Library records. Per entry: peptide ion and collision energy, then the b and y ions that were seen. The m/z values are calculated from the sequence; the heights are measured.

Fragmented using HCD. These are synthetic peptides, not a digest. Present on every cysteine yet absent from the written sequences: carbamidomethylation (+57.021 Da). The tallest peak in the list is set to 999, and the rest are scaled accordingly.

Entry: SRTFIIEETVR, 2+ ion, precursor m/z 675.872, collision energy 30
	m=175.119 h=999 [y1]
	m=244.140 h=300 [b2]
	m=274.187 h=100 [y2]
	m=345.188 h=130 [b3]
	m=375.235 h=480 [y3]
	m=488.759 h=40 [b8(2+)]
	m=504.278 h=569 [y4]
	m=539.282 h=50 [b9(2+)]
	m=605.341 h=230 [b5]
	m=632.356 h=100 [y10(2+)]
	m=633.320 h=300 [y5]
	m=718.425 h=250 [b6]
	m=746.404 h=639 [y6]
	m=847.467 h=509 [b7]
	m=859.488 h=400 [y7]
	m=976.510 h=500 [b8]
	m=1006.557 h=340 [y8]
	m=1077.557 h=320 [b9]
	m=1107.604 h=849 [y9]
	m=1176.626 h=320 [b10]

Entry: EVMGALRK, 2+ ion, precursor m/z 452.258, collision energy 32
	m=147.113 h=140 [y1]
	m=229.118 h=230 [b2]
	m=244.171 h=40 [y4(2+)]
	m=272.682 h=100 [y5(2+)]
	m=303.214 h=50 [y2]
	m=338.202 h=290 [y6(2+)]
	m=387.736 h=40 [y7(2+)]
	m=416.298 h=40 [y3]
	m=487.335 h=120 [y4]
	m=544.357 h=899 [y5]
	m=675.397 h=999 [y6]
	m=757.403 h=30 [b7]
	m=774.465 h=30 [y7]

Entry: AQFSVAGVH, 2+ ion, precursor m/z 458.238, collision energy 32
	m=156.077 h=999 [y1]
	m=200.103 h=859 [b2]
	m=255.145 h=150 [y2]
	m=312.167 h=290 [y3]
	m=347.171 h=50 [b3]
	m=383.204 h=470 [y4]
	m=482.272 h=190 [y5]
	m=569.304 h=400 [y6]
	m=716.373 h=529 [y7]